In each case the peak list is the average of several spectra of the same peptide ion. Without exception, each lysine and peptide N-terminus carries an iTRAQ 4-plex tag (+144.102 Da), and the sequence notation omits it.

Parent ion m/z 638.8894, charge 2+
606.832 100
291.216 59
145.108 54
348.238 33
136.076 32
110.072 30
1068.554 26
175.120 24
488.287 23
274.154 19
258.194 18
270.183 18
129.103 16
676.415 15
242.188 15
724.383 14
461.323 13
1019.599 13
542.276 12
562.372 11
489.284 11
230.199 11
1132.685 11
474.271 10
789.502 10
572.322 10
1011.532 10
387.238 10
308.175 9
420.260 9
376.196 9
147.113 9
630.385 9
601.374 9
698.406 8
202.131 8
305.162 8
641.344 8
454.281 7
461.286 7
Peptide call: LTELNTLGK
Confidence: 0.99
Modifications: only the fixed ones | Elemental formula: C51[13C]6H101N13[15N]2O17 | Calculated monoisotopic mass: 1275.7642 Da | Matched intensity: 40% | Order not shown by the fragments: T2-E3
Fragment assignments:
  291.216 y1
  145.108 whole tag
  348.238 y2
  488.287 b3
  258.194 b1
  676.415 y5
  461.323 y3
  1019.599 y8
  562.372 y4
  489.284 b3 13C
  230.199 a1
  789.502 y6
  630.385 p-NH3²⁺
  601.374 b4

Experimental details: Taxonomy: Plasmodium falciparum. Precursors were fragmented using HCD.